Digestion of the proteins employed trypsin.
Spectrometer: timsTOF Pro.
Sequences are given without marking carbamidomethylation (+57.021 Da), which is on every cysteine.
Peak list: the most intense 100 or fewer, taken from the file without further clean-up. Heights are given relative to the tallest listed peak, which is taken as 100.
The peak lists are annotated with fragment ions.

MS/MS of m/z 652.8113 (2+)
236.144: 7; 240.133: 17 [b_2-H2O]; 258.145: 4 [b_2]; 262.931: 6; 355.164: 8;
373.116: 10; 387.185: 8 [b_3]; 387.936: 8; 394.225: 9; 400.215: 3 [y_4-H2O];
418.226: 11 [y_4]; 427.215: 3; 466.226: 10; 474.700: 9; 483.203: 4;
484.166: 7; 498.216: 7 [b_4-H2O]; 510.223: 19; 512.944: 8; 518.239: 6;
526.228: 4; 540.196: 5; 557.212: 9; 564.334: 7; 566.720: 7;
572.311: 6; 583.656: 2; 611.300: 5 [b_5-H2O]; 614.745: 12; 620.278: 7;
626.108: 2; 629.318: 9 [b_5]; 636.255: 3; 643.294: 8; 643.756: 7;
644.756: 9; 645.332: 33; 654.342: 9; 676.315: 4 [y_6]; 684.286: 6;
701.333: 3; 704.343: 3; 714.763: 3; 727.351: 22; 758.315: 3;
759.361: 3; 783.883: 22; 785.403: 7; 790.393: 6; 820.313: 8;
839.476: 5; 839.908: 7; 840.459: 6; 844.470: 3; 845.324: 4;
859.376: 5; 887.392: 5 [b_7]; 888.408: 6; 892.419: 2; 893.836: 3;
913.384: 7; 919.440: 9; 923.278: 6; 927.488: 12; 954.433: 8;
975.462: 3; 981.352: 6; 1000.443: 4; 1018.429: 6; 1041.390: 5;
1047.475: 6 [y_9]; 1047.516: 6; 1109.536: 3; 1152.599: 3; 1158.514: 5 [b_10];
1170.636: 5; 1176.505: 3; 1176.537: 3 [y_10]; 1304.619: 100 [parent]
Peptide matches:
1. KEEELEEAEAK | fairly confident
Elemental formula: C54H89N13O24 | Precursor mass error: -4.8 ppm | Matched intensity: 29% | Bonds covered: 6 of 10 | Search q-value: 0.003 | Neutral mass: 1303.608 Da | Residues the ladder does not order: E4-L5, A8-A10